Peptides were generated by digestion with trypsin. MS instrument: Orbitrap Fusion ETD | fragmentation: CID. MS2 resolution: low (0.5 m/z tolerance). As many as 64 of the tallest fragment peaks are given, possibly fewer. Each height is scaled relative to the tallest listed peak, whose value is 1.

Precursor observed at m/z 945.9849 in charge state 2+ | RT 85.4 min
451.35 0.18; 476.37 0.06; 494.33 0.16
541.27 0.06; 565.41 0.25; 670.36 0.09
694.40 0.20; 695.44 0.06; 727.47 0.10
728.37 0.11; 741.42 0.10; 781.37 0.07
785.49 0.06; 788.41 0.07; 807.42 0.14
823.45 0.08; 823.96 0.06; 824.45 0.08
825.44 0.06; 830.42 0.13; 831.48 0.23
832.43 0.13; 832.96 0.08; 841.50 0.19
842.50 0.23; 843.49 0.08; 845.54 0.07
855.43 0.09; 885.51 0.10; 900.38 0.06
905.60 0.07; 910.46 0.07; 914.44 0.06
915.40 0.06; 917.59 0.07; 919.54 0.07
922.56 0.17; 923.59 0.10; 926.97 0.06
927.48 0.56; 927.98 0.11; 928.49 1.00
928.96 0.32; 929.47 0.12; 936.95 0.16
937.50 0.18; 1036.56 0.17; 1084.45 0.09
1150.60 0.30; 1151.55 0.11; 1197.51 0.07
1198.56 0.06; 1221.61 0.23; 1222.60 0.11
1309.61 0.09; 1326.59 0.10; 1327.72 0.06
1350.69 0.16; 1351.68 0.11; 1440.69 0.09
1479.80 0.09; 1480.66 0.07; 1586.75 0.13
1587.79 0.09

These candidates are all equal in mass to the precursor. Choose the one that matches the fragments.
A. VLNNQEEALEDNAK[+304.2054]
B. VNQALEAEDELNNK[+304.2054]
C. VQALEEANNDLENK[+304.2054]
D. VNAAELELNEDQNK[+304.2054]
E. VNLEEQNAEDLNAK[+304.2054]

C fits best.

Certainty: 99%
Interpreted peaks: 451.35 (y(1)); 541.27 (b(5)); 565.41 (y(2)); 670.36 (b(6)); 694.40 (y(3)); 695.44 (y(3) 13C); 741.42 (b(7)); 807.42 (y(4)); 823.45 (y(12)-H2O^2); 855.43 (b(8)); 905.60 (y(5)-NH3); 922.56 (y(5)); 923.59 (y(5) 13C); 936.95 (p-H2O^2); 1036.56 (y(6)); 1084.45 (b(10)); 1150.60 (y(7)); 1151.55 (y(7) 13C); 1197.51 (b(11)); 1198.56 (b(11) 13C); 1221.61 (y(8)); 1222.60 (y(8) 13C); 1309.61 (b(12)-NH3); 1326.59 (b(12)); 1327.72 (b(12) 13C); 1350.69 (y(9)); 1351.68 (y(9) 13C); 1440.69 (b(13)); 1479.80 (y(10)); 1480.66 (y(10) 13C)